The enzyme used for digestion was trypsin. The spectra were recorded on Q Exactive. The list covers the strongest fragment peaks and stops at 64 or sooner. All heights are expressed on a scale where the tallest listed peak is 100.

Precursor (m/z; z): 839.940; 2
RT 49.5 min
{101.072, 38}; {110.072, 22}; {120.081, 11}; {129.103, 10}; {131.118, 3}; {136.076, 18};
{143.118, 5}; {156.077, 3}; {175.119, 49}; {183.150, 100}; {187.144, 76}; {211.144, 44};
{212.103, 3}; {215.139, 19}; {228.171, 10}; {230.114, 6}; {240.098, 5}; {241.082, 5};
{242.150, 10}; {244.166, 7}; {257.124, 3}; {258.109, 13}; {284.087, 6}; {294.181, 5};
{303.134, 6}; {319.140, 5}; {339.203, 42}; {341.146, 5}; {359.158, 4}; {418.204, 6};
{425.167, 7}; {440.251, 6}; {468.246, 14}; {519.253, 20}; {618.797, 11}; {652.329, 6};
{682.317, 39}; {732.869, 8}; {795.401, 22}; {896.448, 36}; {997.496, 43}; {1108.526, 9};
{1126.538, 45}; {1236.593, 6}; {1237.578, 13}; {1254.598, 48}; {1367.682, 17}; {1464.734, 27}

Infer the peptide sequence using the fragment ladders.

The precursor m/z of 839.940 at charge 2+ translates to a neutral mass of 1677.865 Da.

The y series is read from the C-terminus and starts from water plus a proton (19.018):
y1 175.119: +156.101 = R
y3 418.204: +243.085 = tentatively D + Q, or E + N, or G + W, order unknown
y4 519.253: +101.049 = T
y5 682.317: +163.064 = Y
y6 795.401: +113.084 = L/I
y7 896.448: +101.047 = T
y8 997.496: +101.048 = T
y9 1126.538: +129.042 = E
y10 1254.598: +128.060 = Q
y11 1367.682: +113.084 = L/I
y12 1464.734: +97.052 = P
Difference between MH+ and the last y ion: 214.14 = tentatively L/I + T, order unknown

Result: [214.14 Da]PLQETTLYT[243.085 Da]R, incomplete where a mass is shown. Leu and Ile weigh the same, so both are written L.

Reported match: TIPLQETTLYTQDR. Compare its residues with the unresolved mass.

The gap of 214.14 is TI, calculated 214.132.
The gap of 243.085 is QD, calculated 243.086.
Calculated mass 1677.857 Da; observed 1677.865 Da.

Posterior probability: 99%
Matched peaks: Q immonium (101.072), Y immonium (136.076), y1 (175.119), int IP-CO (183.150), a2 (187.144), int IP (211.144), int TQ-H2O (212.103), b2 (215.139), int TQ (230.114), int QE-H2O (240.098), int LQ (242.150), int QE (258.109), b3-H2O (294.181), int PLQ (339.203), int QET-H2O (341.146), int QET (359.158), y3 (418.204), int PLQE (468.246), y4 (519.253), y10-H2O^2 (618.797), y5 (682.317), y12^2 (732.869), y6 (795.401), y7 (896.448), y8 (997.496), y9-H2O (1108.526), y9 (1126.538), y10-H2O (1236.593), y10-NH3 (1237.578), y10 (1254.598), y11 (1367.682), y12 (1464.734)